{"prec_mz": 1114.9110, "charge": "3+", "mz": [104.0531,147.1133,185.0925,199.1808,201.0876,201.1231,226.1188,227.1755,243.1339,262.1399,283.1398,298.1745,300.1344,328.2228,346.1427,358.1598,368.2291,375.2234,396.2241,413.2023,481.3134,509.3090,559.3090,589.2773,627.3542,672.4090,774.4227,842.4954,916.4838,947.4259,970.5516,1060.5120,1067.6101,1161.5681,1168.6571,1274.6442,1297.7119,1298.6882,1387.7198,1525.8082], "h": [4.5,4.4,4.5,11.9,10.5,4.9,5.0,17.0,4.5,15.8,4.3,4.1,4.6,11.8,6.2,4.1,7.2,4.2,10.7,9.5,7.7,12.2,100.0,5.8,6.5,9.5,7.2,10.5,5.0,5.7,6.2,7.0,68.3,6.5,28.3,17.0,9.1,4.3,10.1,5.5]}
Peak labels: 104.0531 [imm M] | 147.1133 [y1] | 185.0925 [internal PS] | 199.1808 [a2] | 201.0876 [internal AE] | 201.1231 [internal SI] | 226.1188 [internal PGA] | 227.1755 [b2] | 243.1339 [internal LE] | 262.1399 [y2] | 283.1398 [internal PGAG] | 298.1745 [internal LPS] | 328.2228 [b3] | 346.1427 [internal MVD] | 358.1598 [internal DLE] | 375.2234 [y3] | 396.2241 [internal PGAGL] | 413.2023 [internal PSID] | 509.3090 [internal PGAGLL] | 559.3090 [y5] | 589.2773 [internal PAMFAA] | 627.3542 [b6] | 774.4227 [b7] | 842.4954 [y8] | 970.5516 [y10] | 1067.6101 [y11] | 1168.6571 [y12] | 1274.6442 [b13] | 1387.7198 [b14] | 1525.8082 [y15]
Proposed sequence: IITPAMFAATADAIAEMVDLETPGAGLLPSIDK
P(correct): 0.99
Modified residues: none; Monoisotopic mass: 3341.7139 Da; Precursor error: -0.8 ppm; From protein: NAD-dependent malic enzyme 2 (maeA, P45868); Position in protein: 502-534; Observed mass: 3341.711 Da

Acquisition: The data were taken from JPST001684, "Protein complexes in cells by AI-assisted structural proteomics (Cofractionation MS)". Taxonomy: Bacillus subtilis subsp. subtilis str. 168. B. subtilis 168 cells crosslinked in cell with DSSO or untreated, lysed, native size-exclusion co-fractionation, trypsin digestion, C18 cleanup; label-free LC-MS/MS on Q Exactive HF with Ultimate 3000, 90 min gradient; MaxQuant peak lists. Sample conditions: strain: 168. Peptides were generated by digestion with trypsin.